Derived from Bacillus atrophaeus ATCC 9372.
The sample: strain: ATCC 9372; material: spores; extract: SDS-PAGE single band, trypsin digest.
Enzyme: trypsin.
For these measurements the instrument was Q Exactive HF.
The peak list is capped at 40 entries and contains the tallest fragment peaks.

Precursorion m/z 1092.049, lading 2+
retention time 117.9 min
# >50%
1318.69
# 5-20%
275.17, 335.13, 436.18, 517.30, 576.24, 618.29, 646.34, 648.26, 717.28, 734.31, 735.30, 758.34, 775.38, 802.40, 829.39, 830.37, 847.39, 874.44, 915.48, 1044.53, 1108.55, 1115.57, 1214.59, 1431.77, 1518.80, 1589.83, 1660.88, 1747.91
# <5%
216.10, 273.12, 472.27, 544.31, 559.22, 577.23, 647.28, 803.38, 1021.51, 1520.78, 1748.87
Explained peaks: 216.10 int(NT), 273.12 int(GNT), 275.17 y3, 335.13 b3, 436.18 b4, 517.30 y5, 544.31 int(PISFV), 576.24 b6-18, 577.23 b6-17, 646.34 y6, 647.28 b7-18, 648.26 b7-17, 734.31 b8-18, 735.30 b8-17, 775.38 y7, 847.39 b9-18, 874.44 y8, 1021.51 y9, 1108.55 y10, 1318.69 y12, 1431.77 y13, 1518.80 y14, 1589.83 y15, 1660.88 y16, 1747.91 y17
Candidates:
  YGNTSAASIPISFVEELEAGK | 99%
Mods: none
Theoretical neutral mass: 2182.0794 Da
Bond coverage: 14 of 20
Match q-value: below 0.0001
Protein: Beta-ketoacyl-[acyl-carrier-protein] synthase III (fabH, A0ABM5LV42)
Protein positions: 265-285